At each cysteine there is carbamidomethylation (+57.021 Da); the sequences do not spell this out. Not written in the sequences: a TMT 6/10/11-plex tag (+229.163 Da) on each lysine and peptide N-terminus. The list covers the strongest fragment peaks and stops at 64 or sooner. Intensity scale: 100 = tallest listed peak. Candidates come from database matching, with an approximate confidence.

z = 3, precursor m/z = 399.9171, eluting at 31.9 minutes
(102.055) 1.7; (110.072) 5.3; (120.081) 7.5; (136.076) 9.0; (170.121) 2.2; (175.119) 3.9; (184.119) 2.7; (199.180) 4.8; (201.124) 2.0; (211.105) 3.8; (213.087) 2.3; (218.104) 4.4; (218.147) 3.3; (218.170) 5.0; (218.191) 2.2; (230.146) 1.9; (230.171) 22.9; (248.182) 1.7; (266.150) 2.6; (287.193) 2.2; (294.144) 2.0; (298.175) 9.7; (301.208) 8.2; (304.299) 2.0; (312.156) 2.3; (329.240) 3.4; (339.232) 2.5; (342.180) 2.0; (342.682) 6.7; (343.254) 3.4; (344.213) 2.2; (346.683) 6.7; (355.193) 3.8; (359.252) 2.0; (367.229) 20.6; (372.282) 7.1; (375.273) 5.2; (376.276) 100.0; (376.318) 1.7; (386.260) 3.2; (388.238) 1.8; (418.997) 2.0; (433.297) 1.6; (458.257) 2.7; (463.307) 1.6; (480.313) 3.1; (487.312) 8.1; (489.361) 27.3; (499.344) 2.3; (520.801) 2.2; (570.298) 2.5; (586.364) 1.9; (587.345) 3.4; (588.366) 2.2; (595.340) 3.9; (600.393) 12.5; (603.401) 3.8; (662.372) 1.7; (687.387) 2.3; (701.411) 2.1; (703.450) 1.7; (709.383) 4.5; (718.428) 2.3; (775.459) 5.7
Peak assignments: 376.276 y(1) +K, 489.361 y(2) +I, 603.401 y(4) +GG, 718.428 y(5) +N[Deamidated], 367.229 b(1) +H, 184.119 b(1)(2+), 480.313 b(2) +L, 595.340 b(3) +N[Deamidated], 298.175 b(3)(2+), 709.383 b(5) +GG, 355.193 b(5)(2+), 359.252 y(1)-NH3, 346.683 b(5)-NH3(2+), 339.232 a(1), 110.072 imm H, 230.171 whole tag
Peptide matches:
- HLN[Deamidated]GGIK	strong, 90%
PTMs: deamidation on N3 | Elemental formula: C48[13C]8H94N12[15N]2O14 | Calculated mass: 1196.7283 Da | Intensity explained: 57% | Cleavages seen: 5 of 6 | Source protein: Tetratricopeptide repeat domain 39D (Ttc39d, D4A7N7) | Position in protein: 222-228 | Order taken from the database: none

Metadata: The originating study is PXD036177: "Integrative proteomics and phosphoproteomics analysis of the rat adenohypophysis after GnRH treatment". Source organism: Rattus norvegicus. Peptides were produced with trypsin as the protease. Fragmentation by HCD; spectra measured on Q Exactive HF.